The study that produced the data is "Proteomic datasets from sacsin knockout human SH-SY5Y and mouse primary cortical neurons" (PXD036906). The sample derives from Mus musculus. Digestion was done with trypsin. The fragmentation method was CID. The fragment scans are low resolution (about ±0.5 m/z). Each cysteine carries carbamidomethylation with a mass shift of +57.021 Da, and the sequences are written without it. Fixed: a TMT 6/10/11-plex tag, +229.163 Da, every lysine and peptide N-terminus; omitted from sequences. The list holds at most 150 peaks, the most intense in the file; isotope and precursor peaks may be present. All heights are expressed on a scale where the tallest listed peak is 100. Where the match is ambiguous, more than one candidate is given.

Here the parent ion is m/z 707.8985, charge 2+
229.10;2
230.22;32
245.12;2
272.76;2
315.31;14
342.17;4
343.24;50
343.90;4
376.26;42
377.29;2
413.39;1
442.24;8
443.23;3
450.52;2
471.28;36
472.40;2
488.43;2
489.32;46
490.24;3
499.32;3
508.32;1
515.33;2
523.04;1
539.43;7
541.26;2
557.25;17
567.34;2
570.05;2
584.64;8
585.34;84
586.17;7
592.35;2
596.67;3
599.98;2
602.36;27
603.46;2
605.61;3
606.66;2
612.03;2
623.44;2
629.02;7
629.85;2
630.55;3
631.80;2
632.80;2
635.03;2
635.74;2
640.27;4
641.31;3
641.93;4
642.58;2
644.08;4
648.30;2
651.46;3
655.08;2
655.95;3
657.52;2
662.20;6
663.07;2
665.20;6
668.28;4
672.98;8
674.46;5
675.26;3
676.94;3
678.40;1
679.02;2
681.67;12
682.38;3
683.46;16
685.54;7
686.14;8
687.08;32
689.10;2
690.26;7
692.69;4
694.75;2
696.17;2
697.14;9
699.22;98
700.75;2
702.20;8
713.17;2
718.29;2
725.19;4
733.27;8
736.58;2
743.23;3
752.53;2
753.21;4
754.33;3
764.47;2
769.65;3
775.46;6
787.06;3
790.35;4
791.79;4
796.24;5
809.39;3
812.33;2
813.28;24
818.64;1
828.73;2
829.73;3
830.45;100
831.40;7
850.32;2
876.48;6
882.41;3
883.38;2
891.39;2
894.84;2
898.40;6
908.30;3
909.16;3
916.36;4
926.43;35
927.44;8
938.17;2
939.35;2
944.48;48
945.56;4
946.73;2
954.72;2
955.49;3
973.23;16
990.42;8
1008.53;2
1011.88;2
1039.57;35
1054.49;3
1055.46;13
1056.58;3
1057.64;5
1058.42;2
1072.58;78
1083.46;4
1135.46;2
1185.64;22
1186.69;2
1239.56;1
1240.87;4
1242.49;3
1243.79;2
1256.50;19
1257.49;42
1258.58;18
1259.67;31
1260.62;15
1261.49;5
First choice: LVGYITNYSR
Match confidence: 0.99
Mods: only the fixed ones
Calculated mass: 1413.7819 Da
Mass error: +0.4 ppm
Matched intensity: 26%
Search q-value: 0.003
Source protein: Putative glutathione-specific gamma-glutamylcyclotransferase 2 (Chac2, Q9CQG1)
Residues: 21-30
Precursor neutral mass: 1413.782 Da
Residues whose order the peaks leave open: Y4-I5, Y8-R10
Marked peaks:
  640.27 y5
  916.36 y7
  973.23 y8
  1072.58 y9
  343.24 b1
  442.24 b2
  499.32 b3
  775.46 b5
  876.48 b6
  990.42 b7
  898.40 y7-H2O
  955.49 y8-H2O
  1054.49 y9-H2O
  1055.46 y9-NH3
  315.31 a1
  471.28 a3
  699.22 prec-H2O++
  443.23 b2 iso1
  1056.58 y9-NH3 iso1